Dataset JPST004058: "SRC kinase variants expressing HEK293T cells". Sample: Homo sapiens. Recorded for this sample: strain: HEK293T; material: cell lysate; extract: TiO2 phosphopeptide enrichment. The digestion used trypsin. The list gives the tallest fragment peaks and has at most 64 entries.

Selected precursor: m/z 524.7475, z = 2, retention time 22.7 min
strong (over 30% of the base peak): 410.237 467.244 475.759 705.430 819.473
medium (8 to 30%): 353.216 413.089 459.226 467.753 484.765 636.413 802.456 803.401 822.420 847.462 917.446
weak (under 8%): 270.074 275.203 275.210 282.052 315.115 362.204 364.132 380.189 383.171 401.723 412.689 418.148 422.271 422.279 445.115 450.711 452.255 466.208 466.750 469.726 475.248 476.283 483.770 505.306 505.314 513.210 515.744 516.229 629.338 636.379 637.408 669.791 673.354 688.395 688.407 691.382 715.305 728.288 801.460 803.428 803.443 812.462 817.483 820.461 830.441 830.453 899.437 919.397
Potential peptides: {"MNS(+79.97)LTFKK": "medium", "MNSLT(+79.97)FKK": "very low"}
Same sequence; the site is what is uncertain.
Source protein: Dedicator of cytokinesis protein 7 (DOCK7, Q96N67); Residues: 1381-1388; Protein's organism: Homo sapiens; Precursor neutral mass: 1047.480 Da
Fragment annotation for the leading candidate: y2 275.210, y3 422.279, y5 636.413, y6 803.401, y7 917.446, y7(2+) 459.226, b3 413.089, y4-H2O 505.314, y6-H3PO4 705.430, y6-H3PO4(2+) 353.216, y7-H3PO4 819.473, y7-H2O 899.437, y7-H3PO4(2+) 410.237, y7-NH3(2+) 450.711, b3-H3PO4 315.115, precursor-H3PO4(2+) 475.759, precursor-H2O(2+) 515.744, precursor-NH3(2+) 516.229